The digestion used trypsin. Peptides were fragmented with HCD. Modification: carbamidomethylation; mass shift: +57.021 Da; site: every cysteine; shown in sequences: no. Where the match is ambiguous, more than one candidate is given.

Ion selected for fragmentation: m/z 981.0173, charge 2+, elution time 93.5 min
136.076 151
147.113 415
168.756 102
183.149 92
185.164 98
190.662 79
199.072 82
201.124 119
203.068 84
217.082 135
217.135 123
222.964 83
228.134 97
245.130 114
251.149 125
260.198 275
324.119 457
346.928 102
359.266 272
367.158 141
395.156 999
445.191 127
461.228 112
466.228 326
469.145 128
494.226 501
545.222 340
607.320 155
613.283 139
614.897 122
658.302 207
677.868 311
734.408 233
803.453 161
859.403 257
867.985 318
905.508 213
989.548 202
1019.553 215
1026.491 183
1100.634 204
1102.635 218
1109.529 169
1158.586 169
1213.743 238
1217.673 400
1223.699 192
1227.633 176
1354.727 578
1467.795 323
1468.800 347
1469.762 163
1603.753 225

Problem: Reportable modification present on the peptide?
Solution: Yep: cyclisation to pyroglutamate on the N-terminus.

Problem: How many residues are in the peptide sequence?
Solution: It contains 18 residues.

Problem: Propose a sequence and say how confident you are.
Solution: (pyro)-QDPAVLHDLSVSLEDVLK - very strong

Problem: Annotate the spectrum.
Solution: 147.11 [y1]; 199.07 [a2]; 201.12 [int(LS)]; 251.15 [int(LH)]; 260.20 [y2]; 324.12 [b3]; 359.27 [y3]; 395.16 [b4]; 445.19 [int(SLED)]; 466.23 [a5]; 494.23 [b5]; 607.32 [b6]; 677.87 [y12^2]; 734.41 [y13^2]; 803.45 [y7]; 859.40 [b8]; 867.99 [y16^2]; 989.55 [y9]; 1102.64 [y10]; 1158.59 [b11]; 1217.67 [y11]; 1354.73 [y12]; 1467.80 [y13]; 1468.80 [y13 13C]